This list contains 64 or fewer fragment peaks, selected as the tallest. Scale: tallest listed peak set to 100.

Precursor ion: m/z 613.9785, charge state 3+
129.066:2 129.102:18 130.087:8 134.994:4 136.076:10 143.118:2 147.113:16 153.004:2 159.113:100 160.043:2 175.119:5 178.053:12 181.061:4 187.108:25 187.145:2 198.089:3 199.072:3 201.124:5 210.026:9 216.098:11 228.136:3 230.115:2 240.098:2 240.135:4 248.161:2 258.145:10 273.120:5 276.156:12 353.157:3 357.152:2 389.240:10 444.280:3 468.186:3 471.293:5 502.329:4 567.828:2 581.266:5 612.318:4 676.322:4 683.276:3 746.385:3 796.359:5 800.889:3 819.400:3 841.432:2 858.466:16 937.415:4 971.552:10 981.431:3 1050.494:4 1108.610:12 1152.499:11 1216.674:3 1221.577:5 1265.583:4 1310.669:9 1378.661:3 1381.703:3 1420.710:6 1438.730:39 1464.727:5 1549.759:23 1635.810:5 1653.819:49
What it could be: {"SVSQGASDHINNQLLEK": 0.99}
PTMs: none
Theoretical neutral mass: 1838.9123 Da
Precursor error: +0.8 ppm
Backbone bonds with an ion: 12 of 16
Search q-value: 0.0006
Protein's organism: Saccharomyces cerevisiae
Measured neutral mass: 1838.914 Da
Specificity: one end was not made by the enzyme
Residues whose order the peaks leave open: S1-V2, S3-Q4, N11-Q13
Identified fragments: 159.11 a2 | 1653.82 y15 | 1438.73 y13 | 187.11 b2 | 1549.76 y14-NH3 | 129.10 y1-H2O | 147.11 y1 | 858.47 y7 | 276.16 y2 | 1108.61 y9 | 216.10 int(SQ) | 258.15 y2-H2O | 389.24 y3 | 971.55 y8 | 1310.67 y11 | 130.09 y1-NH3 | 1420.71 y13-H2O | 273.12 int(SQG) | 1635.81 y15-H2O | 612.32 y10^2 | 502.33 y4 | 1381.70 y12 | 228.14 int(IN) | 198.09 int(SQ-H2O) | 357.15 int(NNQ) | 129.07 int(GA)

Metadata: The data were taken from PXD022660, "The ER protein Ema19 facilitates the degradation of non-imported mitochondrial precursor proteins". The study's record names Chlamydomonas reinhardtii and Saccharomyces cerevisiae. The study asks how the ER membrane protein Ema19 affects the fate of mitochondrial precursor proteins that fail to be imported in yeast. The sample: material: cell lysate; medium: full medium with 2% glucose; extract: GFP-Trap co-immunoprecipitation, on-bead tryptic digest. The sample was digested using trypsin. Note that the instrument was Q Exactive HF. Charge deconvolution was applied to those fragments whose charge was readable.